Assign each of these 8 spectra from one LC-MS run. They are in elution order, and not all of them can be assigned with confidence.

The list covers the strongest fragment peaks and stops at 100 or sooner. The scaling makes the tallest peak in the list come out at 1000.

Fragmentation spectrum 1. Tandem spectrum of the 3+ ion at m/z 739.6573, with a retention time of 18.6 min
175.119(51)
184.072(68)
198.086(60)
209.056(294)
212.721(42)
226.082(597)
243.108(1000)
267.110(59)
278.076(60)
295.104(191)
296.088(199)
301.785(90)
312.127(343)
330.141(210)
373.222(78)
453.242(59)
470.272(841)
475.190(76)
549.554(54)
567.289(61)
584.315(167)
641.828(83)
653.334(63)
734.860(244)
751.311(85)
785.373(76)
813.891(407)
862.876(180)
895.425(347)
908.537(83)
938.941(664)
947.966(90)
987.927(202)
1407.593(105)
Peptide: NQSYGTGEGTDTVRS[Phospho]NPPTR
Confidence: 0.90
PTMs: phosphorylation on S15 | Chemical formula: C86H138N29O38P | Intensity explained: 81% | Cleavages seen: 8 of 19 | Protein's organism: Sordaria macrospora
Assignments:
  175.119 y1
  226.082 b2-NH3
  243.108 b2
  312.127 b3-H2O
  330.141 b3
  373.222 y3
  453.242 y4-NH3
  470.272 y4
  475.190 b4-H2O
  567.289 y5-NH3
  584.315 y5
  641.828 y12-H3PO4^2
  653.334 y6-H3PO4
  734.860 y14-H3PO4^2
  751.311 y6
  785.373 y15-H3PO4^2
  813.891 y16-H3PO4^2
  862.876 y16^2
  895.425 y17-H3PO4^2
  938.941 y18-H3PO4^2
  987.927 y18^2

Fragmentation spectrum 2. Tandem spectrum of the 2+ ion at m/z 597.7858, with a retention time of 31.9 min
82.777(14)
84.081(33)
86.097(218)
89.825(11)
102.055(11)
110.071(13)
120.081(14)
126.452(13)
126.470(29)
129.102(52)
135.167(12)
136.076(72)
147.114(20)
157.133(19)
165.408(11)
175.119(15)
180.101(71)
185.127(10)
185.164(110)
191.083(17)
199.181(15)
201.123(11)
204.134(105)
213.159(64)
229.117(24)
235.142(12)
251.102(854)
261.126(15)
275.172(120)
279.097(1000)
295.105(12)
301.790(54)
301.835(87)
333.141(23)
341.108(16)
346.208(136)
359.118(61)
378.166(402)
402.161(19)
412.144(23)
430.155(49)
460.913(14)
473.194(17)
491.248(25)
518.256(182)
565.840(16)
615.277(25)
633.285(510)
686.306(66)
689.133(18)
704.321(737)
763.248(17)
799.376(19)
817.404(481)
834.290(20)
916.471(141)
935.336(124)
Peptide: DYVLAN[Deamidated]GDAAGK
Confidence: 0.99
PTMs: deamidation on N6 | Chemical formula: C51H79N13O20 | Intensity explained: 87% | Cleavages seen: 9 of 11 | Protein's organism: Sordaria macrospora
Assignments:
  84.081 imm K-NH3
  86.097 imm L/I
  129.102 y1-H2O
  136.076 imm Y
  147.114 y1
  157.133 internal LA-CO
  185.127 internal LA
  185.164 internal VL-CO
  204.134 y2
  213.159 internal VL
  251.102 a2
  275.172 y3
  279.097 b2
  346.208 y4
  359.118 internal AN[Deamidated]GD
  378.166 b3
  491.248 b4
  518.256 y6
  615.277 y7-H2O
  633.285 y7
  686.306 y8-H2O
  704.321 y8
  817.404 y9
  916.471 y10

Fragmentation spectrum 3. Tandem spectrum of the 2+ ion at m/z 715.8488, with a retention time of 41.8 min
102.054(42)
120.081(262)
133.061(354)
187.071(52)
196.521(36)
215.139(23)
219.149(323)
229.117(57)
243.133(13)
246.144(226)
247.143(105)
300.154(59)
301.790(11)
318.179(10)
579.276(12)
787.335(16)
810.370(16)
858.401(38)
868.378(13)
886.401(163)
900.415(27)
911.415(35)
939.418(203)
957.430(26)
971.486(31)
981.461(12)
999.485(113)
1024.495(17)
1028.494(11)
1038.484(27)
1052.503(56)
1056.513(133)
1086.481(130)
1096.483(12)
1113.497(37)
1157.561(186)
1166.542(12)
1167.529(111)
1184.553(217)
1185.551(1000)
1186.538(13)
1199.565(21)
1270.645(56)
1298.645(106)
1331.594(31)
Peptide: VFAD[Dehydrated]GREELGEIN
Confidence: 0.70
Alternatives: VFADGRE[Dehydrated]ELGEIN (0.10); VFADGREE[Dehydrated]LGEIN (0.10)
These differ only in where the modification sits.
Protein's organism: Sordaria macrospora
Assignments under the best match:
  102.054 imm E
  120.081 imm F
  133.061 y1
  187.071 internal GE
  215.139 internal EL-CO
  219.149 a2
  229.117 y2-NH3
  243.133 internal EL
  246.144 y2
  247.143 b2
  300.154 internal ELG
  318.179 b3
  886.401 b8
  971.486 a9
  999.485 b9
  1038.484 b10-H2O
  1056.513 b10
  1096.483 y10-NH3
  1157.561 a11
  1166.542 y11-H2O
  1167.529 b11-H2O
  1184.553 y11
  1185.551 b11
  1270.645 a12
  1298.645 b12

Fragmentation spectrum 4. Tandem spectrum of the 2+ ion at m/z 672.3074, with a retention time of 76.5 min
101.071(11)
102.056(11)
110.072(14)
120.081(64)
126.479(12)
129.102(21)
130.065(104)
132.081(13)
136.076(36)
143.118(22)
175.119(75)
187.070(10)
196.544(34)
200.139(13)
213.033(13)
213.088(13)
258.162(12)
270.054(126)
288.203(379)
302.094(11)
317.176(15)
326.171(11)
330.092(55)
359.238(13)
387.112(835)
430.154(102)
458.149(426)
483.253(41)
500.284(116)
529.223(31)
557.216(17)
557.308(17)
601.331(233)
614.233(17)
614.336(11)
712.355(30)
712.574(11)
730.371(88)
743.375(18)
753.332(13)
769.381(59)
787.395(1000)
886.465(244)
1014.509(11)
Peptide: C[Pyro-carbamidomethyl]WGAVGETPDLR
Confidence: 0.75
Assignments:
  102.056 imm E
  175.119 y1
  187.070 internal GE
  213.088 internal PD
  288.203 y2
  302.094 a2
  326.171 internal PDL
  330.092 b2
  387.112 b3
  430.154 a4
  458.149 b4
  483.253 y4-NH3
  500.284 y4
  529.223 a5
  557.216 b5
  601.331 y5
  614.233 b6
  712.355 y6-H2O
  730.371 y6
  769.381 y7-H2O
  787.395 y7
  886.465 y8
  1014.509 y10

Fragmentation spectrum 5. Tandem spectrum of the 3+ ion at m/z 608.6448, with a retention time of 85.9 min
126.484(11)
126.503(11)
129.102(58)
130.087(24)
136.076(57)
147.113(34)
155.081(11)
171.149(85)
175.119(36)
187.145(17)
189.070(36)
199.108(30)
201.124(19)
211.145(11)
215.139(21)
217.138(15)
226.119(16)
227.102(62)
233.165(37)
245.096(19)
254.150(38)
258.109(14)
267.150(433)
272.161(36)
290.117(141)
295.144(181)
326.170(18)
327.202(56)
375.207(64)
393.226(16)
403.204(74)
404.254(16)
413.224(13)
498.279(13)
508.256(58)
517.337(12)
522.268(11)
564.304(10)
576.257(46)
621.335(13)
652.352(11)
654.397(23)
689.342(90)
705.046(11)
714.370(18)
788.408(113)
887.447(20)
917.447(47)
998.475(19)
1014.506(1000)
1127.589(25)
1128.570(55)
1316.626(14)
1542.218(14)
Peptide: FFLTGMIPEVLM[Dioxidation]HTR
Confidence: 0.90
PTMs: dioxidation on M12 | Chemical formula: C83H130N20O22S2 | Intensity explained: 74% | Cleavages seen: 9 of 14 | Protein's organism: Sordaria macrospora
Assignments:
  175.119 y1
  187.145 internal LT-CO
  189.070 internal GM
  199.108 internal PE-CO
  211.145 internal IP
  215.139 internal LT
  227.102 internal PE
  254.150 internal LTG-H2O
  267.150 a2
  272.161 internal LTG
  290.117 internal TGM
  295.144 b2
  326.170 internal PEV
  403.204 internal LTGM
  413.224 y3
  564.304 y9^2
  576.257 y4
  689.342 y5
  788.408 y6
  917.447 y7
  1014.506 y8
  1127.589 y9

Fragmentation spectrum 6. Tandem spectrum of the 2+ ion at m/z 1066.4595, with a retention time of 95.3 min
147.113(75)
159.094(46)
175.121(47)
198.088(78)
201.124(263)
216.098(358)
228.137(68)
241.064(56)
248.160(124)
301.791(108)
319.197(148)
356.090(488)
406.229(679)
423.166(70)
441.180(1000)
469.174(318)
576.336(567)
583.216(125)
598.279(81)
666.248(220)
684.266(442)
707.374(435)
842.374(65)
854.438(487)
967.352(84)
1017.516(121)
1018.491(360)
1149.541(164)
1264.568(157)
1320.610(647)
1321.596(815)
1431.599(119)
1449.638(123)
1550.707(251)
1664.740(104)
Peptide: C[Pyro-carbamidomethyl]PDINTQGDMYFMGLSATK
Confidence: 0.75
Assignments:
  147.113 y1
  198.088 internal NT-H2O
  201.124 internal LS
  216.098 internal NT
  241.064 b2
  248.160 y2
  319.197 y3
  356.090 b3
  406.229 y4
  441.180 a4
  469.174 b4
  576.336 y6
  583.216 b5
  666.248 b6-H2O
  684.266 b6
  707.374 y7
  854.438 y8
  967.352 b9-NH3
  1017.516 y9
  1320.610 y12

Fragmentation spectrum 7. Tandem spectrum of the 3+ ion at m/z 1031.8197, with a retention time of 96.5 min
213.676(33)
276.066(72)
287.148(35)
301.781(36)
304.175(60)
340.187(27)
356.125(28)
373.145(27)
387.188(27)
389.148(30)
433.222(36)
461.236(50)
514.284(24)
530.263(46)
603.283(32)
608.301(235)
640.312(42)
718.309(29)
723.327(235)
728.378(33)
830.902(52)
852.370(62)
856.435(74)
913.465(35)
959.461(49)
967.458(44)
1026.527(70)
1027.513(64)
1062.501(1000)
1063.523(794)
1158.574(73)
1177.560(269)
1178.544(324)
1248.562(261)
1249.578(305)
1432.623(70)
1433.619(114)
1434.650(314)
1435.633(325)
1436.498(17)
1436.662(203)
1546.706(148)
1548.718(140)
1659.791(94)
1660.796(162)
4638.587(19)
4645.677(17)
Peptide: unassigned

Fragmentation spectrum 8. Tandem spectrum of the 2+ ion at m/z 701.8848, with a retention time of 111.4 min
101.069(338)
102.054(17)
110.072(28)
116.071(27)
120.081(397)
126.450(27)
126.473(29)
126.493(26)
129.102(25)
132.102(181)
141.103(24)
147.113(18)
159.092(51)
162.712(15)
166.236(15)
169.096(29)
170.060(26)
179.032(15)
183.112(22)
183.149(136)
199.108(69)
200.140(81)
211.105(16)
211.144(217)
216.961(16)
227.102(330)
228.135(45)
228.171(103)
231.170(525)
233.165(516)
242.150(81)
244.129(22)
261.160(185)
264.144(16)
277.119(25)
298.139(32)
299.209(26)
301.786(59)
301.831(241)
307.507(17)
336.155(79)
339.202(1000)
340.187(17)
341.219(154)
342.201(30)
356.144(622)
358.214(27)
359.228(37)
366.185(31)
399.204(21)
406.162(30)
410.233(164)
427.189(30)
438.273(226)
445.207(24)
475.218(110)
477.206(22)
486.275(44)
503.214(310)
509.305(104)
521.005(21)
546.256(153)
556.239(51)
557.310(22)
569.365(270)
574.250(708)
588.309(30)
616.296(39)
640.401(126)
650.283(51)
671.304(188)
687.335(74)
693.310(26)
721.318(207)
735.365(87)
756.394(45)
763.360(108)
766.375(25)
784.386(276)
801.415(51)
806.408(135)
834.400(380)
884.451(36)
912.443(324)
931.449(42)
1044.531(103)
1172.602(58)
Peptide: FLPEEFAPLQVL
Confidence: 0.99
PTMs: none | Chemical formula: C69H103N13O18 | Intensity explained: 61% | Cleavages seen: 9 of 11 | Protein's organism: Sordaria macrospora
Assignments:
  102.054 imm E
  120.081 imm F
  132.102 y1
  231.170 y2
  233.165 a2
  261.160 b2
  339.202 internal PLQ
  340.187 internal LPE
  341.219 y3-H2O
  342.201 y3-NH3
  356.144 internal PEE
  358.214 b3
  359.228 y3
  406.162 internal EEF
  438.273 internal PLQV
  445.207 internal EFAP
  503.214 internal PEEF
  569.365 y5
  574.250 internal PEEFA
  616.296 b5
  640.401 y6
  671.304 internal PEEFAP
  735.365 a6
  763.360 b6
  806.408 a7
  834.400 b7
  931.449 b8
  1044.531 b9
  1172.602 b10

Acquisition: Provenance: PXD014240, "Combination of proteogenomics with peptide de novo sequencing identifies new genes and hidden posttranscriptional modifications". The material is from Sordaria macrospora. Conditions of this sample: strain: R19027 (wild type); genotype: wild type; genome: PRJNA391581; material: mycelium; time: 7 days; medium: BMM liquid medium; method: trypsin digestion, pH 8. Proteins were cut into peptides with trypsin.